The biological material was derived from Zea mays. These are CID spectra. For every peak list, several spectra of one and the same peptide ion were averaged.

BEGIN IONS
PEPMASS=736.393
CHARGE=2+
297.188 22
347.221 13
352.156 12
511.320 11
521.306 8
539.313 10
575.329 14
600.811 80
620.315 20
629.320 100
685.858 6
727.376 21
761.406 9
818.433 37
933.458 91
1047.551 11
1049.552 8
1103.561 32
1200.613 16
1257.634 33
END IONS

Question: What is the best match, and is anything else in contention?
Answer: TLGPGIDGWEVSLK
Probability: 99%
Not ruled out: none close

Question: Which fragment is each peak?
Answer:
- 347.221: y3
- 511.320: a6
- 521.306: b6-H2O
- 539.313: b6
- 575.329: y5
- 600.811: y11^2
- 620.315: y12-H2O^2
- 629.320: y12^2
- 685.858: y13^2
- 727.376: parent-H2O^2
- 761.406: y6
- 818.433: y7
- 933.458: y8
- 1103.561: y10
- 1200.613: y11
- 1257.634: y12

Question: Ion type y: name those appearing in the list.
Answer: y3, y5, y6, y7, y8, y10, y11, y12 and y13.

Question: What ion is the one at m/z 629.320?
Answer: The signal at m/z 629.320 is annotated y12^2: the last 12 residues (GPGIDGWEVSLK), charge 2+.

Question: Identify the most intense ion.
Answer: m/z 629.320 is due to y12^2, that is, the last 12 residues (GPGIDGWEVSLK), charge 2+.